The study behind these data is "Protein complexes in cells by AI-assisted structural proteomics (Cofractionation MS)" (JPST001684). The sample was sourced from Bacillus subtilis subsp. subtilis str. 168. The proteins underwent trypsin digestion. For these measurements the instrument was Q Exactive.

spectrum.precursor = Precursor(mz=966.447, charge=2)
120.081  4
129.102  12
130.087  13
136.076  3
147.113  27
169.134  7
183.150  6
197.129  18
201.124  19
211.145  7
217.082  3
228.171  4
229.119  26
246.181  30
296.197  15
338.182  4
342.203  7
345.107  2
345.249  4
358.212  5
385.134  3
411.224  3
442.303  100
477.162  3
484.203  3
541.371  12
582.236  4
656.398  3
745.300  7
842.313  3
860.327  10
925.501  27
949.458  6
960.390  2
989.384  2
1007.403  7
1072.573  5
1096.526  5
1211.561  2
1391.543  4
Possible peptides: {"DLLSEYDFPGDDVPVVK and an aluminium ion in place of three protons (+23.958 Da), position not fixed by the fragments": "90%"}
From protein: Elongation factor Tu (tuf, P33166) | Position in protein: 157-173 | Taxon: Bacillus subtilis
Fragment annotation: y1 at 147.113, y2 at 246.181, y3 at 345.249, y4 at 442.303, y5 at 541.371, y6 at 656.398, y9 at 925.501, y10 at 1072.573, b2 at 229.119, b3 at 342.203, b5 at 582.236, b6 at 745.300, b7 at 860.327, b8 at 1007.403, y1-H2O at 129.102, y1-NH3 at 130.087, y2-H2O at 228.171, b4-H2O at 411.224, b7-H2O at 842.313, b8-H2O at 989.384, a2 at 201.124, VP-CO internal at 169.134, VP internal at 197.129, VPV internal at 296.197, PGDD internal at 385.134, PGDDV internal at 484.203, imm. F at 120.081, imm. Y at 136.076